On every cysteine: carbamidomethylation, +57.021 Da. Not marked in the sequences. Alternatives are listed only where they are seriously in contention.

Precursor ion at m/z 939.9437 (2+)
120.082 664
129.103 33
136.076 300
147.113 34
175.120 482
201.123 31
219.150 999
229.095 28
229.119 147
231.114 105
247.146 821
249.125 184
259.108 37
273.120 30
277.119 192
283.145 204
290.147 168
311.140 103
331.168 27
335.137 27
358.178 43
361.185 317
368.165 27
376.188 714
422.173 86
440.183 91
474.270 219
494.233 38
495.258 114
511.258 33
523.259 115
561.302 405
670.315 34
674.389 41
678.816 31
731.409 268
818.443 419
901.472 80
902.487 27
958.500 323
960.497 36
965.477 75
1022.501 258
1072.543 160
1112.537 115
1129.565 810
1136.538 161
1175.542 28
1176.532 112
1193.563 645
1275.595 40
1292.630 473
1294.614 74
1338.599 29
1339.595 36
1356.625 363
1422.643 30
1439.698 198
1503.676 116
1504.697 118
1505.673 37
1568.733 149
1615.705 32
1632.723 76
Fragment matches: imm(F) (120.082), imm(Y) (136.076), y1 (175.120), int LS (201.123), a2 (219.150), int GNG (229.095), int VE (229.119), b2 (247.146), int EF-CO (249.125), int EF-H2O (259.108), y2-NH3 (273.120), int EF (277.119), int FY-CO (283.145), y2 (290.147), int FY (311.140), int YGN (335.137), b3-H2O (358.178), y3 (361.185), int FYG (368.165), b3 (376.188), int EFY-H2O (422.173), int EFY (440.183), y4 (474.270), b4 (523.259), y5 (561.302), y6 (674.389), y13²⁺ (678.816), y7 (731.409), y8 (818.443), y10-CH4SO (958.500), y9 (965.477), y10 (1022.501), y11-CH4SO (1072.543), y12-CH4SO (1129.565), y11 (1136.538), y12-H2O (1175.542), y12-NH3 (1176.532), y12 (1193.563), y13-CH4SO (1292.630), y13-NH3 (1339.595), y13 (1356.625), y14-CH4SO (1439.698), y15-CH4SO (1568.733), y15-NH3 (1615.705), y15 (1632.723)
Rank 1: FVEFYGNGM(ox)SGLSLADR (0.99)
Mods: oxidation on M9 | Calculated mass: 1877.8618 Da | Matched intensity: 91% | Bonds covered: 15 of 16 | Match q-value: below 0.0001 | Measured neutral mass: 1877.873 Da

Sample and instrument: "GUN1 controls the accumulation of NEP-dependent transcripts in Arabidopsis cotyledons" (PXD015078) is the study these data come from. Biological source: Arabidopsis thaliana. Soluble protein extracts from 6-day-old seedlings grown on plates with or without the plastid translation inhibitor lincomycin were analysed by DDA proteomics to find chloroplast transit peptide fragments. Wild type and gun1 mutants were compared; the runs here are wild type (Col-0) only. Experimental condition: strain: Col-0; genotype: wild type; material: seedlings (cotyledons); treatment: lincomycin; time: 6 days after sowing; extract: soluble protein fraction. Peptides were produced with trypsin as the protease. MS used: Q Exactive.